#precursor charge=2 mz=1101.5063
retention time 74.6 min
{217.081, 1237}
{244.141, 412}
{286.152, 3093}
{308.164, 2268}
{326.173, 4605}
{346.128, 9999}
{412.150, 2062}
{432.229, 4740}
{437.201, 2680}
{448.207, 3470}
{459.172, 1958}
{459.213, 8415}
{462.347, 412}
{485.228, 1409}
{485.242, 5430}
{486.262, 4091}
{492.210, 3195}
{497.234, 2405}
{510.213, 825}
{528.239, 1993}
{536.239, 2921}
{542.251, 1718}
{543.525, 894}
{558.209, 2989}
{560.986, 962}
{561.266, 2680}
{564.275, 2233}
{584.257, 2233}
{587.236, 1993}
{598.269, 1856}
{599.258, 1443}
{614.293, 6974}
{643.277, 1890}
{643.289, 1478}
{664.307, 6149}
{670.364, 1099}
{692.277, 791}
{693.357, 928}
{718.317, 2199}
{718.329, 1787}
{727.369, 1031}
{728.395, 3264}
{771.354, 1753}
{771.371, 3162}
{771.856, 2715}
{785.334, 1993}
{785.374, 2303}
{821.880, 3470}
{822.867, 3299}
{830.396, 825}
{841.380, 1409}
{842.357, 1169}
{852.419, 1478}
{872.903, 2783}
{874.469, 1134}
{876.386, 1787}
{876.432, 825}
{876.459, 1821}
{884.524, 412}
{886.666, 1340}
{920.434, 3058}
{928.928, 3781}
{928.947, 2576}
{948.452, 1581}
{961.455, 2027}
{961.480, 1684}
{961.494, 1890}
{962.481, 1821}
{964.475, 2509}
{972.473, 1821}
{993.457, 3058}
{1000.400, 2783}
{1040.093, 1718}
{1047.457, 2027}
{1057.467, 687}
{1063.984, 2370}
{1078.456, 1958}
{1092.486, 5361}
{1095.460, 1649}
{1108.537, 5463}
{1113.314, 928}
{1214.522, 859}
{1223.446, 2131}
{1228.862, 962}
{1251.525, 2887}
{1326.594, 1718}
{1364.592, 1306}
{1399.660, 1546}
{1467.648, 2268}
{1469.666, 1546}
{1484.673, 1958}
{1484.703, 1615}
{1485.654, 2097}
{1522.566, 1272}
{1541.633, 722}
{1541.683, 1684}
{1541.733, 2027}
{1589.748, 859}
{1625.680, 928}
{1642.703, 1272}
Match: SEEITTGSAW[Dioxidation]FSFLESHNK
Conf.: fairly high, 90%
Runners-up: none
Modifications: dioxidation on W10
Chemical formula: C97H140N24O35
Monoisotopic mass: 2200.9913 Da
Error: +3.1 ppm
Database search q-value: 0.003
Source protein: Astrocytic phosphoprotein PEA-15 (PEA15, Q15121)
Position in protein: 36-54
Taxon: Homo sapiens
Neutral mass: 2200.998 Da
Assignments: 485.24 = y4 | 614.29 = y5 | 727.37 = y6 | 961.48 = y8 | 1108.54 = y9 | 1326.59 = y10 | 1484.67 = y12 | 1541.68 = y13 | 771.35 = y13++ | 821.88 = y14++ | 928.95 = y16++ | 993.46 = y17++ | 217.08 = b2 | 346.13 = b3 | 459.21 = b4 | 718.33 = b7 | 876.39 = b9 | 1467.65 = y12-NH3 | 920.43 = y16-NH3++ | 542.25 = b5-H2O | 643.29 = b6-H2O | 1092.49 = prec-H2O++ | 771.86 = y13++ isotope | 962.48 = y8 isotope

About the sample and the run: The biological material was derived from Homo sapiens. The sample: material: cerebral cortex; clinical group: chronic traumatic encephalopathy; extract: sarkosyl-insoluble fraction. Proteolysis: trypsin. The data come from timsTOF Pro.